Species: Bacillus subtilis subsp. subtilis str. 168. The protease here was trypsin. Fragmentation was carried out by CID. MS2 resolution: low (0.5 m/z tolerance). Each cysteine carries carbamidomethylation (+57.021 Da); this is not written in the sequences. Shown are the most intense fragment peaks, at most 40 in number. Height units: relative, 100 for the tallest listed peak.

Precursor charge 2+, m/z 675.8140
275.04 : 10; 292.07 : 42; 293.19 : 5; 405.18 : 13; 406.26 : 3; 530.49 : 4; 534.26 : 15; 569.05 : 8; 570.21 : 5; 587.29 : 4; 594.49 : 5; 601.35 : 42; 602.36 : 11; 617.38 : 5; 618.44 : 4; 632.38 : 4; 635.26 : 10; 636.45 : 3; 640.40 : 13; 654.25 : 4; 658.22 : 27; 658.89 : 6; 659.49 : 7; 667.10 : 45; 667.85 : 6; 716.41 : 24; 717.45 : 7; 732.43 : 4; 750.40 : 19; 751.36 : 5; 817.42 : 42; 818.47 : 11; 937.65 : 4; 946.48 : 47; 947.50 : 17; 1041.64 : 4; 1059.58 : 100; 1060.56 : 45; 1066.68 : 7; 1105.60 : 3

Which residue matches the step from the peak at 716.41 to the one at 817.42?
They sit 101.01 apart, and that matches threonine (T) (residue mass 101.05).

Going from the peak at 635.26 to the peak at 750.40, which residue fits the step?
The separation is 115.14, consistent with aspartate (D) at residue mass 115.03.

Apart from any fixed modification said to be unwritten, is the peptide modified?
No, nothing to report.

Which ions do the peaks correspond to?
275.04 = b_2-NH3, 292.07 = b_2, 405.18 = b_3, 406.26 = b_3 isotope, 530.49 = y_9 2+, 534.26 = b_4, 594.49 = y_10 2+, 601.35 = y_5, 602.36 = y_5 isotope, 617.38 = b_5-H2O, 635.26 = b_5, 636.45 = b_5 isotope, 667.10 = parent-H2O 2+, 716.41 = y_6, 717.45 = y_6 isotope, 732.43 = b_6-H2O, 750.40 = b_6, 751.36 = b_6 isotope, 817.42 = y_7, 818.47 = y_7 isotope, 946.48 = y_8, 947.50 = y_8 isotope, 1041.64 = y_9-H2O, 1059.58 = y_9, 1060.56 = y_9 isotope, 1105.60 = b_9

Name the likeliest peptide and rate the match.
YQLETDPEEAR
Assignment confidence: 99%

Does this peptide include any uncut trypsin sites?
Missed sites: 0.

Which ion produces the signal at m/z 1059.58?
You are looking at y_9 at m/z 1059.58, which corresponds to the last 9 residues (LETDPEEAR), charge 1+.

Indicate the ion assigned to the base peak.
Peak at m/z 1059.58, assigned y_9: the last 9 residues (LETDPEEAR), charge 1+.